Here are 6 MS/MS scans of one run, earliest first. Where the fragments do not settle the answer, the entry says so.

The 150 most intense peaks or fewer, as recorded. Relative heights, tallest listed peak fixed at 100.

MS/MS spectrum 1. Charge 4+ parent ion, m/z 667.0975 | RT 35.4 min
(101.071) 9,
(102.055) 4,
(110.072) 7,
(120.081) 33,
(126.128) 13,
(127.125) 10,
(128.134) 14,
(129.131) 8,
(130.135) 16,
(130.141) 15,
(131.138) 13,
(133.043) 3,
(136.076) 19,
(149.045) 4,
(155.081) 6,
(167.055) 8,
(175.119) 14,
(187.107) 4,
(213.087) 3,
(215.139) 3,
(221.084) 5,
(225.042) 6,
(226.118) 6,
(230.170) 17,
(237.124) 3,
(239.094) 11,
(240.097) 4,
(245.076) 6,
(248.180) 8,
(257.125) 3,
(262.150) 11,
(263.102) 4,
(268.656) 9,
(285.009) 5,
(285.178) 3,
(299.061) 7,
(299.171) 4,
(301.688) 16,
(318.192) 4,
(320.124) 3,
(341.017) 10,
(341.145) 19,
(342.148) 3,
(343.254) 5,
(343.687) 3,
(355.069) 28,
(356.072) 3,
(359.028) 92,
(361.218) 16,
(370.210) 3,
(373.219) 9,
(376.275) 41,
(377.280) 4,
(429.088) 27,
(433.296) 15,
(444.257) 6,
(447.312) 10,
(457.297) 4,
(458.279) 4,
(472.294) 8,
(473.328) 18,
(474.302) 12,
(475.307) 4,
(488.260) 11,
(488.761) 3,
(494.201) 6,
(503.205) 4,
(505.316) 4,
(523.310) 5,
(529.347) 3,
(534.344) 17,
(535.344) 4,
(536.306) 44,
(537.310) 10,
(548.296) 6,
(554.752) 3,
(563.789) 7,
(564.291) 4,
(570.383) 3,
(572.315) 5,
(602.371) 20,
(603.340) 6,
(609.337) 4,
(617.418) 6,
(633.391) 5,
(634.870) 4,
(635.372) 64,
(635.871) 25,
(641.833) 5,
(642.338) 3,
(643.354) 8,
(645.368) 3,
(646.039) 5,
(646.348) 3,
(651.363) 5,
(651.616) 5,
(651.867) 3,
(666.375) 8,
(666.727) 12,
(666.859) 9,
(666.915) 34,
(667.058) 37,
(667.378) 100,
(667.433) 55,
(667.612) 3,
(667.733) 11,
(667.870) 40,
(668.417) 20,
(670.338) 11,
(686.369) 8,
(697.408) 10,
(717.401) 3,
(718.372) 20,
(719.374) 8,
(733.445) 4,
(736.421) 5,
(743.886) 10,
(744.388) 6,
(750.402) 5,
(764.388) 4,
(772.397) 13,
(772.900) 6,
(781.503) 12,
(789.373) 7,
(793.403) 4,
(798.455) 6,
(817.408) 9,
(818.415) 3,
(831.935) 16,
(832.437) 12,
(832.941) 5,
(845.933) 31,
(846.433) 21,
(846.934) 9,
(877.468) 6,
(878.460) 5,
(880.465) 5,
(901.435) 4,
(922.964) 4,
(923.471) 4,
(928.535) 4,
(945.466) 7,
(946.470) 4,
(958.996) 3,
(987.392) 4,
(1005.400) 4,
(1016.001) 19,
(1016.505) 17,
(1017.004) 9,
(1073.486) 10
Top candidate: [TMT6plex]-IN[Deamidated]AGSSSITRPGDGFPGADVC[Carbamidomethyl]K[TMT6plex], probability 85% or anything else, probability 15%
Formula: C108[13C]8H187N29[15N]2O38S
Mass error: +1.0 ppm
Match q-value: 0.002
Assignments: y3 at 635.37; y2 at 536.31; y1 at 376.28; immonium F at 120.08; b15(2+) at 845.93; b15(2+) iso1 at 846.43; int(PGAD) at 341.15; b19(2+) at 1016.00; intact tag at 230.17; b19(2+) iso1 at 1016.51; reporter ion at 130.14; reporter ion at 130.14; reporter ion at 128.13; reporter ion at 131.14; b14(2+) at 772.40; reporter ion at 126.13; y7(2+) at 488.26; reporter ion at 127.13; b13(2+) at 743.89; y2 iso1 at 537.31; b19(2+) iso2 at 1017.00; b15(2+) iso2 at 846.93; y2(2+) at 268.66; reporter ion at 129.13; b12(2+) at 686.37; b14(2+) iso1 at 772.90; int(PGA) at 226.12; b13(2+) iso1 at 744.39; y4 at 750.40; y6 at 878.46; b1 at 343.25; b17(2+) at 922.96; b2 at 458.28; y1 iso1 at 377.28; b10(2+) at 609.34; y3(2+) at 318.19; b17(2+) iso1 at 923.47; immonium C(cam) at 133.04; int(DGF) at 320.12; y7(2+) iso1 at 488.76; int(PGAD) iso1 at 342.15

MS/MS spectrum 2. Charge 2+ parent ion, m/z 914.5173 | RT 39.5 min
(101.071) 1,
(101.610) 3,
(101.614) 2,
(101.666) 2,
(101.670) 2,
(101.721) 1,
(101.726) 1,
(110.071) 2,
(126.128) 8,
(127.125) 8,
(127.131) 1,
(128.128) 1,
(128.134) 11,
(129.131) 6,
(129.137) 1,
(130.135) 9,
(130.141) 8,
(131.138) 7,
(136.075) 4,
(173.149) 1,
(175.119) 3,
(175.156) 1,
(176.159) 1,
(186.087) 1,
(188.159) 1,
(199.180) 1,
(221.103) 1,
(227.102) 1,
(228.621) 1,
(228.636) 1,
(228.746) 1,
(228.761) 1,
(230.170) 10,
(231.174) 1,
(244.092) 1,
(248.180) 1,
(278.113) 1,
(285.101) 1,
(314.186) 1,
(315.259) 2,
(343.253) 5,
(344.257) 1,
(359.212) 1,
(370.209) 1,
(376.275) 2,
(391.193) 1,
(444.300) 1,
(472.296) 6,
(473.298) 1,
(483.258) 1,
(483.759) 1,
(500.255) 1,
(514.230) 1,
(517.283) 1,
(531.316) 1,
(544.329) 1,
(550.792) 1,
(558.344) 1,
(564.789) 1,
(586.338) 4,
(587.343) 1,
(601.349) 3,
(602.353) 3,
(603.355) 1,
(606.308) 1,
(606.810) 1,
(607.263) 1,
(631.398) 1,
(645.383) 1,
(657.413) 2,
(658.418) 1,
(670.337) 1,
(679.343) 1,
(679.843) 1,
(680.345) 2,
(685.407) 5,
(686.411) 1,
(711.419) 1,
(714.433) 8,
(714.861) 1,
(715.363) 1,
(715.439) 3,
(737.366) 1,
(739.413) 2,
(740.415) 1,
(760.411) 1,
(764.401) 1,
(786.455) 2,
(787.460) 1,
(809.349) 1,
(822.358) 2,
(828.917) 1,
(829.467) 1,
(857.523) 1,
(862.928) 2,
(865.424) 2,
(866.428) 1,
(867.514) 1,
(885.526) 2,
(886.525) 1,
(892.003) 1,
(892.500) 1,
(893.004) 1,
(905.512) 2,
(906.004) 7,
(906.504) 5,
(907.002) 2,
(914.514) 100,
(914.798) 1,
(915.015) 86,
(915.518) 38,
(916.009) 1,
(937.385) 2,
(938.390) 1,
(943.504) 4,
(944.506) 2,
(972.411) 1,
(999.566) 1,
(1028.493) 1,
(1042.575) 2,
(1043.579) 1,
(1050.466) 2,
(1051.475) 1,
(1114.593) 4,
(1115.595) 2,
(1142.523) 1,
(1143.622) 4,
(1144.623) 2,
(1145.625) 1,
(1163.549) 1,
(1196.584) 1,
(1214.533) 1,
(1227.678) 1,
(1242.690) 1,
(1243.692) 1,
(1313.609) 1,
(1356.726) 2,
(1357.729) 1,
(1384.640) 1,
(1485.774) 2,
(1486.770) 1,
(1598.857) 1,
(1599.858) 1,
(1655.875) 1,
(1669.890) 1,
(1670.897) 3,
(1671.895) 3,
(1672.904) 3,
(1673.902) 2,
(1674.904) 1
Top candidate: [TMT6plex]-LENVTVNDLGN[Ammonia-loss]AK[TMT6plex], probability 70% or anything else, probability 30%
Assignments: parent(2+) at 914.51; parent(2+) iso1 at 915.02; parent(2+) iso2 at 915.52; reporter ion at 128.13; intact tag at 230.17; reporter ion at 130.14; reporter ion at 126.13; reporter ion at 127.13; reporter ion at 130.14; y5 at 714.43; parent-NH3(2+) at 906.00; reporter ion at 131.14; reporter ion at 129.13; b2 at 472.30; parent-NH3(2+) iso1 at 906.50; b1 at 343.25; b4 at 685.41; b8 at 1114.59; y7 at 943.50; y9 at 1143.62; b3 at 586.34; y4 at 601.35; y5 iso1 at 715.44; b5 at 786.46; a1 at 315.26; y9 iso1 at 1144.62; parent-NH3(2+) iso2 at 907.00; a4 at 657.41; parent-H2O(2+) at 905.51; b6 at 885.53; y1 at 376.28; b8 iso1 at 1115.60; y12 at 1485.77; y8 at 1042.58; y11 at 1356.73; y7 iso1 at 944.51; y6 at 829.47; b2 iso1 at 473.30; y10 at 1242.69; y12 iso1 at 1486.77; b4 iso1 at 686.41; b7 at 999.57; y11 iso1 at 1357.73; reporter ion at 128.13; intact tag iso1 at 231.17; int(EN) at 244.09; b5 iso1 at 787.46; b6-H2O at 867.51; b3 iso1 at 587.34; y8 iso1 at 1043.58; reporter ion at 127.13; a2 at 444.30; y3 at 544.33; y9 iso2 at 1145.63; b9 at 1227.68; b6 iso1 at 886.53; reporter ion at 129.14; b1 iso1 at 344.26; y10 iso1 at 1243.69; a6 at 857.52; a3 at 558.34; a4 iso1 at 658.42

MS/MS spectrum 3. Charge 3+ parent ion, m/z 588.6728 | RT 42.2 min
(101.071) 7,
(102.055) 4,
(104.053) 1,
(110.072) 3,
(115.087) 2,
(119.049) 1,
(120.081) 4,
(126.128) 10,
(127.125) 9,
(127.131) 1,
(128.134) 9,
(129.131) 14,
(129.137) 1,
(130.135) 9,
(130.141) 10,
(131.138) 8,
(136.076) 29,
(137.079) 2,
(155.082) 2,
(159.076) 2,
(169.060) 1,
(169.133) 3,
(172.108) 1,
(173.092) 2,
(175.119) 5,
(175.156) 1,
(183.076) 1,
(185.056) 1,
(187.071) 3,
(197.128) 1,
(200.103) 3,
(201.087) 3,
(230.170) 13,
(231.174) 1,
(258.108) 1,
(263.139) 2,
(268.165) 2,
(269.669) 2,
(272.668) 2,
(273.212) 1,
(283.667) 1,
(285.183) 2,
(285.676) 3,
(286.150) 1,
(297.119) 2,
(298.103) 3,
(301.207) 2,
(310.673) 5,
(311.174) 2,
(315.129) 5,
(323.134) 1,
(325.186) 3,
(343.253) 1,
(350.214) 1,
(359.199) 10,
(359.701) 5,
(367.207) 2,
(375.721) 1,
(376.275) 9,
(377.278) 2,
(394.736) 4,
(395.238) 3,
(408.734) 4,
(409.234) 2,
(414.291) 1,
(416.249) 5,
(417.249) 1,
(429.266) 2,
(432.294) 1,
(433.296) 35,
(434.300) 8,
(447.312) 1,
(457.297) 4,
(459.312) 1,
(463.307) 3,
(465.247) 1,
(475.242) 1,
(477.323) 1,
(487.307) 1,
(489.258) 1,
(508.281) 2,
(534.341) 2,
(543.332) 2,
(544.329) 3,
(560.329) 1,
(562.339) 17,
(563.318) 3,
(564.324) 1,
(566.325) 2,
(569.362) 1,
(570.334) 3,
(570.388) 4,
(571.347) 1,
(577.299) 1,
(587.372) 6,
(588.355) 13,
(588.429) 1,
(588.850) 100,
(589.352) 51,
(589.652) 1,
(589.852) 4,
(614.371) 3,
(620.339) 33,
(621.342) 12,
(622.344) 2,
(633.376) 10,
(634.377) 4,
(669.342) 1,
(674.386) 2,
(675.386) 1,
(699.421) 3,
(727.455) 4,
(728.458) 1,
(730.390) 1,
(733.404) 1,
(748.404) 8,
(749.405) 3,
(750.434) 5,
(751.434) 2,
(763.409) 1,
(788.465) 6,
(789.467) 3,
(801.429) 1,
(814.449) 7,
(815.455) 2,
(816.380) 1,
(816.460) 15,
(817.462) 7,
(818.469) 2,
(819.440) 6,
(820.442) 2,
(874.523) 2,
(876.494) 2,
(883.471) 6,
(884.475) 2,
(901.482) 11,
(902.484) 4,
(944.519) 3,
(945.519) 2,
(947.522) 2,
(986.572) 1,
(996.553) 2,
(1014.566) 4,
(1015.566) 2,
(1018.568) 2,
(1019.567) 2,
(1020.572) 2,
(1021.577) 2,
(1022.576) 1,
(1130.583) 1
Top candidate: [TMT6plex]-LNLEDSLYQT[Dehydrated]K[TMT6plex], probability 90%
Formula: C74[13C]8H132N16[15N]2O24
Mass error: +5.4 ppm
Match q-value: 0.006
Assignments: immonium Y at 136.08; reporter ion at 129.13; intact tag at 230.17; b6 at 901.48; reporter ion at 130.14; reporter ion at 126.13; y1 at 376.28; reporter ion at 127.13; reporter ion at 130.14; reporter ion at 128.13; reporter ion at 131.14; immonium Q at 101.07; b5 at 814.45; b6-H2O at 883.47; y4 at 750.43; b7 at 1014.57; b2 at 457.30; b6 iso1 at 902.48; immonium E at 102.06; b4 at 699.42; y3-NH3(2+) at 285.68; b5 iso1 at 815.46; y4 iso1 at 751.43; b7 iso1 at 1015.57; y4-NH3(2+) at 367.21; y3-H2O(2+) at 285.18; y1 iso1 at 377.28; b6-H2O iso1 at 884.48; immonium Y iso1 at 137.08; b7-H2O at 996.55; a7 at 986.57; y4-NH3 at 733.40; b1 at 343.25; y2 at 459.31; intact tag iso1 at 231.17; reporter ion at 129.14; y3-H2O at 569.36; reporter ion at 127.13; y4(2+) at 375.72

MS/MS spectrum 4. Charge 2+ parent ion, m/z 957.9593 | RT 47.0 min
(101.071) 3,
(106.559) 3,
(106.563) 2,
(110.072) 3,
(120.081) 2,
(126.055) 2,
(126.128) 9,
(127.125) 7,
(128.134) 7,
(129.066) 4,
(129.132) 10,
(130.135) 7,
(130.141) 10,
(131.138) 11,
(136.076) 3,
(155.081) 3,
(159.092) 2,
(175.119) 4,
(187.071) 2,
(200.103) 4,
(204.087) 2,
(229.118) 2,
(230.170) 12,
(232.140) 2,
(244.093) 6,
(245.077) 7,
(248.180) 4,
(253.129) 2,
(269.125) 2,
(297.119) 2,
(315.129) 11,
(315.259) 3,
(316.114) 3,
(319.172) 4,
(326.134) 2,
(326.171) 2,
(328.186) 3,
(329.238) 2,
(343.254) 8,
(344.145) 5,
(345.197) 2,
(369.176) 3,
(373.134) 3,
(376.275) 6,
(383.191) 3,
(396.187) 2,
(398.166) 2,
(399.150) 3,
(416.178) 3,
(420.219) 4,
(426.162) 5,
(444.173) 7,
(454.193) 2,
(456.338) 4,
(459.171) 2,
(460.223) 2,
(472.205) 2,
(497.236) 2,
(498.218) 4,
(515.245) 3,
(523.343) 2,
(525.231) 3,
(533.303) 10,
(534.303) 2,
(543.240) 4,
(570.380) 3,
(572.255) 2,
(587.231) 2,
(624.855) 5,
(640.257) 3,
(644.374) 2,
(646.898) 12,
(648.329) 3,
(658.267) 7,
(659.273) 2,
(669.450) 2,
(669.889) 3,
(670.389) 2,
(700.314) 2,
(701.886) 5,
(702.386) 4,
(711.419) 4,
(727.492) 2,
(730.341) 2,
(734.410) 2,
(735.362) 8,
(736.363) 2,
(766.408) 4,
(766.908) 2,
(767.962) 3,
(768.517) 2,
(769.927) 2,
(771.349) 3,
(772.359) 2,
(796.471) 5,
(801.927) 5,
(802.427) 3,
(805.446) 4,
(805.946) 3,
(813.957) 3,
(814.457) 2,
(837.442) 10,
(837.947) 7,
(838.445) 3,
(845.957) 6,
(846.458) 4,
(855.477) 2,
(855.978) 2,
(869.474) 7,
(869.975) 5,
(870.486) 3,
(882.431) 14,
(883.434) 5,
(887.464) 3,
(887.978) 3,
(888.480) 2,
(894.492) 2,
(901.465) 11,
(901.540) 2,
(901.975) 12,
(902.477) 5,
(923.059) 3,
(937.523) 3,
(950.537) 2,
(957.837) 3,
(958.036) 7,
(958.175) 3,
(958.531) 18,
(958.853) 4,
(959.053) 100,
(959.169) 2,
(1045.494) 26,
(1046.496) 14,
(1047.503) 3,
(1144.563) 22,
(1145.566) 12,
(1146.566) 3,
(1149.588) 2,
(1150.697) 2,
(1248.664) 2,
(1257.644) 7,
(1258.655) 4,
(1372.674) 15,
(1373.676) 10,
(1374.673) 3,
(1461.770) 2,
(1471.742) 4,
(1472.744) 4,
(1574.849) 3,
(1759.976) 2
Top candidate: AGADEVDIVYFSDLTSGR, probability 99%
Formula: C83H127N21O31
Mass error: +1.8 ppm
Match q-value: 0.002
Assignments: y9 at 1045.49; y10 at 1144.56; y12 at 1372.67; y8 at 882.43; y9 iso1 at 1046.50; y10 iso1 at 1145.57; b4 at 315.13; reporter ion at 131.14; y5 at 533.30; reporter ion at 129.13; reporter ion at 130.14; y12 iso1 at 1373.68; reporter ion at 126.13; y7 at 735.36; reporter ion at 128.13; b7 at 658.27; int(DE) at 245.08; b5 at 444.17; reporter ion at 130.14; reporter ion at 127.13; y11 at 1257.64; int(GAD) at 244.09; b5-H2O at 426.16; int(DEV) at 344.15; y8 iso1 at 883.43; b6 at 543.24; y3 at 319.17; b3 at 200.10; int(GA) at 129.07; y1 at 175.12; y13 at 1471.74; y4 at 420.22; y11 iso1 at 1258.66; y13 iso1 at 1472.74; int(GADE) at 373.13; a6 at 515.25; int(ADE) at 316.11; y12 iso2 at 1374.67; b8 at 771.35; y6 at 648.33; b6-H2O at 525.23; b7-H2O at 640.26; a5 at 416.18; immonium Y at 136.08; a2 at 101.07; y9 iso2 at 1047.50; y10 iso2 at 1146.57; int(VDI) at 328.19; int(DEVD) at 459.17; y7 iso1 at 736.36; int(EV) at 229.12; b4-H2O at 297.12; int(AD) at 187.07; y5 iso1 at 534.30; immonium F at 120.08; y2 at 232.14; b7 iso1 at 659.27; int(DEV-H2O) at 326.13; int(VYFS) at 497.24; b8 iso1 at 772.36

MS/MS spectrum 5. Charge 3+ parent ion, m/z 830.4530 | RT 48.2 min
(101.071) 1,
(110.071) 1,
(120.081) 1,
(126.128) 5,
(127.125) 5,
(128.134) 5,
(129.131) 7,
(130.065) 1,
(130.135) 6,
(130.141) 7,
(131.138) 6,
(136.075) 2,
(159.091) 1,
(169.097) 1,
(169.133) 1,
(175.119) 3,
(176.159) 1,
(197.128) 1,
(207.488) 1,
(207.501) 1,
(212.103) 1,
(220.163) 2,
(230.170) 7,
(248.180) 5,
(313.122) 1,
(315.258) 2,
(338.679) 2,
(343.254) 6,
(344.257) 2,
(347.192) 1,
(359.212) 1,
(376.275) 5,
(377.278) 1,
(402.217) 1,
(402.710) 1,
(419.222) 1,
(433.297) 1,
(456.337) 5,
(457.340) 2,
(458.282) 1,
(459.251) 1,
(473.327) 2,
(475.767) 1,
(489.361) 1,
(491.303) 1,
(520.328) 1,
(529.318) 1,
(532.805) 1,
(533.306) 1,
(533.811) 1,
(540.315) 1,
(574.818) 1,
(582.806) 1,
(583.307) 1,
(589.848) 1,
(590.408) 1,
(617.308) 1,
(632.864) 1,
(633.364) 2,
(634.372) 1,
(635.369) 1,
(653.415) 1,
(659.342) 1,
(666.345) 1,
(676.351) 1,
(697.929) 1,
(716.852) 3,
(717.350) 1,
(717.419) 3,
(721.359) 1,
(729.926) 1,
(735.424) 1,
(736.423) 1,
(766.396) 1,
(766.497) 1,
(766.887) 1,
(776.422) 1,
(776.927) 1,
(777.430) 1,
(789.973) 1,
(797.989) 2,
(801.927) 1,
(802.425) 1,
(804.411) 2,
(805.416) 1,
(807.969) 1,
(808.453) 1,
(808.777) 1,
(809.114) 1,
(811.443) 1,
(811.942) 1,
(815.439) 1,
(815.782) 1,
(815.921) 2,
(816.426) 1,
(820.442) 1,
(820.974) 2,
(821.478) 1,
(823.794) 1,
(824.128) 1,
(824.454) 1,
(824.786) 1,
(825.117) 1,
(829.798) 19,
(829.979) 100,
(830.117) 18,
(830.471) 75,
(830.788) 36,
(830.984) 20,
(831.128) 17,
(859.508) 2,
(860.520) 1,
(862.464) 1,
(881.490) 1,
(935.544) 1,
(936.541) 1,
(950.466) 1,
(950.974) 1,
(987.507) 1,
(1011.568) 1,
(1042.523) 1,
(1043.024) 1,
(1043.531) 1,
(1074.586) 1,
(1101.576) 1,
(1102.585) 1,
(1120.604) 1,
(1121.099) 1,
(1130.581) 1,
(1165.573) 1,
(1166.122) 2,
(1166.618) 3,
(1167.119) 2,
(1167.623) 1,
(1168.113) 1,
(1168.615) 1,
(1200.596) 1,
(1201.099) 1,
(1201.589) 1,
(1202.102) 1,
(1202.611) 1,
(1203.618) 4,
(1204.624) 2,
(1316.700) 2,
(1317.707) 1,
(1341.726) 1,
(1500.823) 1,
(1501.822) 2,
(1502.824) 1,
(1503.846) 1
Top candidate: [TMT6plex]-GDNTPAIIHFDVVPGDTLK[TMT6plex] plus a sodium ion in place of a proton (+21.982 Da), site not determined, probability 90%
Assignments: intact tag at 230.17; reporter ion at 130.14; reporter ion at 129.13; reporter ion at 131.14; reporter ion at 130.14; reporter ion at 126.13; reporter ion at 128.13; y1 at 376.28; reporter ion at 127.13; b11(2+) at 716.85; y6 at 859.51; b13(2+) at 815.92; y8(2+) at 529.32; immonium H at 110.07; b12(2+) at 766.40; b13(2+) iso1 at 816.43; y8-H2O(2+) at 520.33; y3 at 590.41; b11(2+) iso1 at 717.35; b16(2+) at 950.47; immonium F at 120.08; b2 at 402.22; y1 iso1 at 377.28; b16(2+) iso1 at 950.97; b4 at 617.31; y2 at 489.36; b9(2+) at 574.82; b8 at 1011.57; y10 at 1341.73

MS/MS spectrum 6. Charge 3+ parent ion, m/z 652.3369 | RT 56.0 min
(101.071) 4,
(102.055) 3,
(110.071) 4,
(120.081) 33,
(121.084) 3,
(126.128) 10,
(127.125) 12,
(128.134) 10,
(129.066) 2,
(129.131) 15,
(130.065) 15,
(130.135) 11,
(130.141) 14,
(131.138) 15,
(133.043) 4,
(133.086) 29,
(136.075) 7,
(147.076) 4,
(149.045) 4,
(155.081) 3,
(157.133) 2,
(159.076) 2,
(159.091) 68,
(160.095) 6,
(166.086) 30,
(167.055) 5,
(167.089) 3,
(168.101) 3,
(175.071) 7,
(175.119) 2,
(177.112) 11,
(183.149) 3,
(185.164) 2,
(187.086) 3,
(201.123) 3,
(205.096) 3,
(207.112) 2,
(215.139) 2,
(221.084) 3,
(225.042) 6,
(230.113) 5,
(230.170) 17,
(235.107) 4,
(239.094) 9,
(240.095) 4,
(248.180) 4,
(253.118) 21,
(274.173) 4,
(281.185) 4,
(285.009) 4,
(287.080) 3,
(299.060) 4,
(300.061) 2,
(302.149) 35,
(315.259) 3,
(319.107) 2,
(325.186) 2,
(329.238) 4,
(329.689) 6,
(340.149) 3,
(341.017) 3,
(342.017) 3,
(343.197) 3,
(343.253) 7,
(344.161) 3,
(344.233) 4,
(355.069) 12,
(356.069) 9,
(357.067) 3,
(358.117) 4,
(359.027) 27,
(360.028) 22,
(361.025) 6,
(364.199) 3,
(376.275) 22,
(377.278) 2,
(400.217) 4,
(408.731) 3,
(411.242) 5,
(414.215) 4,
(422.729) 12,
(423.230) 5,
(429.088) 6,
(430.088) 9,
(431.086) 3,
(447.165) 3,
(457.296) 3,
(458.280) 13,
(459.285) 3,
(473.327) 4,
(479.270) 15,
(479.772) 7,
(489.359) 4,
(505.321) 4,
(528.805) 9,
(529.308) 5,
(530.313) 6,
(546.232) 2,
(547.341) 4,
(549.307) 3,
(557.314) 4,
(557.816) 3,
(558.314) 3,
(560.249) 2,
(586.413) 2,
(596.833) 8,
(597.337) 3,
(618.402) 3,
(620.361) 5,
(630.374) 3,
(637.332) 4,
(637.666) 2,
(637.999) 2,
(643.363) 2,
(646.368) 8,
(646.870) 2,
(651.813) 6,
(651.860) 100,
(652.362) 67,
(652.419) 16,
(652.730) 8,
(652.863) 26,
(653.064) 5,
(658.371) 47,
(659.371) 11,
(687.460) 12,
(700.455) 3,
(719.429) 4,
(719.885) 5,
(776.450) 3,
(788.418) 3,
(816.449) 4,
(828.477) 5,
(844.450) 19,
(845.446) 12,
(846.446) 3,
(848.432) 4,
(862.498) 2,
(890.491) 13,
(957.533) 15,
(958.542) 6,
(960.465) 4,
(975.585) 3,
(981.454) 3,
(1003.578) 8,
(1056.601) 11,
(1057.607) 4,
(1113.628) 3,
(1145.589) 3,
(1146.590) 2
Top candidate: [TMT6plex]-VSNQWLVGC[Carbamidomethyl]SAALSSF, probability 99%
Formula: C84[13C]4H136N21[15N]O26S
Mass error: +3.4 ppm
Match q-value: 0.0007
Assignments: immonium W at 159.09; b4 at 658.37; immonium F at 120.08; y1 at 166.09; y2 at 253.12; b5 at 844.45; intact tag at 230.17; b6 at 957.53; reporter ion at 129.13; reporter ion at 131.14; reporter ion at 130.14; reporter ion at 127.13; b5 iso1 at 845.45; b4 iso1 at 659.37; reporter ion at 130.14; b7 at 1056.60; reporter ion at 126.13; reporter ion at 128.13; b3 at 530.31; b6 iso1 at 958.54; immonium W iso1 at 160.10; int(SAA) at 230.11; b1 at 329.24; y2-H2O at 235.11; immonium C(cam) at 133.04; b7 iso1 at 1057.61; immonium Q at 101.07; a5 at 816.45; y3 at 340.15; b5 iso2 at 846.45; int(SAAL) at 343.20; immonium F iso1 at 121.08; a4 at 630.37; y1 iso1 at 167.09; b8 at 1113.63; int(C[Carbamidomethyl]SA) at 319.11

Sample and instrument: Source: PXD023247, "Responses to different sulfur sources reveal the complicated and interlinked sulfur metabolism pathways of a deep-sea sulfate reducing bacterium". Sampled organism(s): Oceanidesulfovibrio marinus. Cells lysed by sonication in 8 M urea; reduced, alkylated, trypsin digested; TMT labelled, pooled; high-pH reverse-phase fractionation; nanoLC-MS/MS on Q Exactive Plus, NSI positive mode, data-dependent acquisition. Conditions of this sample: run type: fraction series; strain: CS1; material: cells. Protease: trypsin. Acquired on Q Exactive Plus with HCD.